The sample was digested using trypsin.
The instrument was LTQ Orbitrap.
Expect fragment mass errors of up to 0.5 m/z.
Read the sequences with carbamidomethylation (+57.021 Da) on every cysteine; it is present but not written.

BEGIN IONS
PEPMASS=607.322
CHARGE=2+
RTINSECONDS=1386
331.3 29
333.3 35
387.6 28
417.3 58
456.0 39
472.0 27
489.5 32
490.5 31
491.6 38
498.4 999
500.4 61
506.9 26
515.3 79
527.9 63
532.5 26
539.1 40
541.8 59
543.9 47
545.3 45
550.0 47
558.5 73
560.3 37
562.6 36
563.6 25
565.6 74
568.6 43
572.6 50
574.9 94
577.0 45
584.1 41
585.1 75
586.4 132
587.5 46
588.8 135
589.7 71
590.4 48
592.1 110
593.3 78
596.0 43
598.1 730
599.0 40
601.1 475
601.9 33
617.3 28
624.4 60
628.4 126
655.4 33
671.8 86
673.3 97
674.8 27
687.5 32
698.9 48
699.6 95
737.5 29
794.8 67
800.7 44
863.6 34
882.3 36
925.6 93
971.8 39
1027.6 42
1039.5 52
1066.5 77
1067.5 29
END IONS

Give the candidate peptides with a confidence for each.
MSPQAASPGLVR 95%

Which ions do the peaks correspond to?
628.4 y6
699.6 y7
515.3 b5
586.4 b6
673.3 b7
1039.5 b11
655.4 b7-H2O
498.4 y10(2+) or b5-NH3
598.1 precursor-H2O(2+)
587.5 b6 M+1

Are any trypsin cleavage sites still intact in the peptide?
Count: 0.

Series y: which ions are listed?
y6 and y7.

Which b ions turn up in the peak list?
b5, b6, b7 and b11.